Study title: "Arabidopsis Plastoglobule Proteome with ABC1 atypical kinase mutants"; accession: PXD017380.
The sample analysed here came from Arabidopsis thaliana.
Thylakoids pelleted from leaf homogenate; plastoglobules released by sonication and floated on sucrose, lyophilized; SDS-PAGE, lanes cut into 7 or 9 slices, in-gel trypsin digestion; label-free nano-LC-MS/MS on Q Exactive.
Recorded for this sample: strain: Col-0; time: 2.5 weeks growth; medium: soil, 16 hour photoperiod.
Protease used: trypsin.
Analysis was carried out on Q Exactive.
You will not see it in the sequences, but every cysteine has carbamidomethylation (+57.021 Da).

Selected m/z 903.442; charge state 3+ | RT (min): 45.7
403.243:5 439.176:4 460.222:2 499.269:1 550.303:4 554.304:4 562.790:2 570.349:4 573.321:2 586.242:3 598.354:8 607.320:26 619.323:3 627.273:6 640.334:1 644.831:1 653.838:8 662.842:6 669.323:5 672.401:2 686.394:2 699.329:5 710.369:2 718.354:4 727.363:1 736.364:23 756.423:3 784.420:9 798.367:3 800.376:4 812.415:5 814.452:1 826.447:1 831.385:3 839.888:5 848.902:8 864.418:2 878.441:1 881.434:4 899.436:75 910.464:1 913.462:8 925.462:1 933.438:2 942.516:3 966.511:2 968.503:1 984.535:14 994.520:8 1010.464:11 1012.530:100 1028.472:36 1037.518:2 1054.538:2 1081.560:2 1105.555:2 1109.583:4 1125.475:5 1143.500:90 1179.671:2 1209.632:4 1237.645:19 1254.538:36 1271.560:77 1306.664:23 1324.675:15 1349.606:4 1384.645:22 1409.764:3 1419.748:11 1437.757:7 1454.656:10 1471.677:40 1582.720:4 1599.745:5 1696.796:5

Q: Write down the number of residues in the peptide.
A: Length: 22 residues.

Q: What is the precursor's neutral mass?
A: Subtract 1.00728 from the m/z and multiply the result by 3: 2707.304 Da.

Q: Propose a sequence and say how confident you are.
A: VTLFHWDLPQSLQDEYEGFLDR
Posterior probability: 99%

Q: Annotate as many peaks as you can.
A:
- y4, 550.303
- y5, 607.320
- y6, 736.364
- y8, 1028.472
- y9, 1143.500
- y10, 1271.560
- y11, 1384.645
- y12, 1471.677
- y13, 1599.745
- y13^2, 800.376
- y14, 1696.796
- y14^2, 848.902
- b6, 784.420
- b7, 899.436
- b8, 1012.530
- b9, 1109.583
- b10, 1237.645
- b10^2, 619.323
- b11, 1324.675
- b11^2, 662.842
- b12, 1437.757
- y6-H2O, 718.354
- y8-H2O, 1010.464
- y10-NH3, 1254.538
- y10-H2O^2, 627.273
- y12-NH3, 1454.656
- y13-NH3, 1582.720
- y14-H2O^2, 839.888
- b7-H2O, 881.434
- b8-H2O, 994.520
- b11-H2O, 1306.664
- b11-H2O^2, 653.838
- b12-H2O, 1419.748
- b12-H2O^2, 710.369
- a6, 756.423
- a8, 984.535
- a12, 1409.764
- int. HWD, 439.176
- int. TLFH, 499.269
- int. FHWD, 586.242
- int. PQSLQD, 669.323

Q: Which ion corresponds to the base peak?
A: m/z: 1012.530 | Ion: b8 | Description: the first 8 residues (VTLFHWDL), charge 1+

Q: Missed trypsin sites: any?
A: The peptide contains none.